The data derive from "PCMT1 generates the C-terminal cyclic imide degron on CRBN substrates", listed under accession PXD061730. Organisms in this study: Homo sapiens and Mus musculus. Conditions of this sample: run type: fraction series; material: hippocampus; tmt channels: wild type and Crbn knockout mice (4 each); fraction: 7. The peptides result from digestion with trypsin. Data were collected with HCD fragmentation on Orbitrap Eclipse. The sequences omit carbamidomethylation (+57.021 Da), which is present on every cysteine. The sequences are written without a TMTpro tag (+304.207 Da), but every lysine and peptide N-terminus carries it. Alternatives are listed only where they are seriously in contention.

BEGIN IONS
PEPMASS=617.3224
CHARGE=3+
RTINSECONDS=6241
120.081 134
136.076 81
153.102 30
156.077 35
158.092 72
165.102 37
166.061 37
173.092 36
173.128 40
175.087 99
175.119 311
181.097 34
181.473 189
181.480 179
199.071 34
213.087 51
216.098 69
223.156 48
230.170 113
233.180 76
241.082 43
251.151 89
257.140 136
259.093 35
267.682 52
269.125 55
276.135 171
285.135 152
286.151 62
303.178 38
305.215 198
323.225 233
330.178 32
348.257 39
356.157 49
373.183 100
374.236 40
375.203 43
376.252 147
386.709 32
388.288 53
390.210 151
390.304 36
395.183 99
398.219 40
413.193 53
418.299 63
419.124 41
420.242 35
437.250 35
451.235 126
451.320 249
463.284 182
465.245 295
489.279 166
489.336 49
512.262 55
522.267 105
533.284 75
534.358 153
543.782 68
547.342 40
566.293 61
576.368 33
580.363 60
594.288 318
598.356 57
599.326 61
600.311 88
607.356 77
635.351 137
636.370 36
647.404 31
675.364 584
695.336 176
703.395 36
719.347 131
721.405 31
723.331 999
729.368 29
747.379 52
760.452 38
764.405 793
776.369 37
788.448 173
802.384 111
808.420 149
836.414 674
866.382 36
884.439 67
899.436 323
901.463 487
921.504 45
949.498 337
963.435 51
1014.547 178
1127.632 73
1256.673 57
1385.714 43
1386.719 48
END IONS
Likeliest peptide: CEELLHFQVSQR (prob. 99%)
Theoretical neutral mass: 1848.9477 Da | Intensity explained: 60% | Bonds covered: 10 of 11 | Protein: NF-kappa-B essential modulator (Ikbkg, O88522) | Position in protein: 76-87 | Order taken from the database: F7-Q8
Fragment ions:
immonium F: 120.08
y1-NH3: 158.09
y1: 175.12
internal SQ: 216.10
internal LH-CO: 223.16
internal EE-H2O: 241.08
internal LH: 251.15
internal HF-CO: 257.14
internal EE: 259.09
internal FQ: 276.14
internal HF: 285.14
y2-NH3: 286.15
y2: 303.18
whole tag: 305.22
y3-NH3: 373.18
internal FQV: 375.20
y3: 390.21
internal LHF: 398.22
internal HFQ: 413.19
a1: 437.25
y7++: 451.24
b1: 465.25
y4: 489.28
internal HFQV: 512.26
b6++: 543.78
a2: 566.29
b2: 594.29
y5-H2O: 599.33
y5-NH3: 600.31
a3: 695.34
b3: 723.33
y6-NH3: 747.38
y6: 764.41
a4: 808.42
b4: 836.41
y7-NH3: 884.44
y7: 901.46
a5: 921.50
b5: 949.50
y8: 1014.55
y9: 1127.63
y10: 1256.67
y11: 1385.71
y11 isotope: 1386.72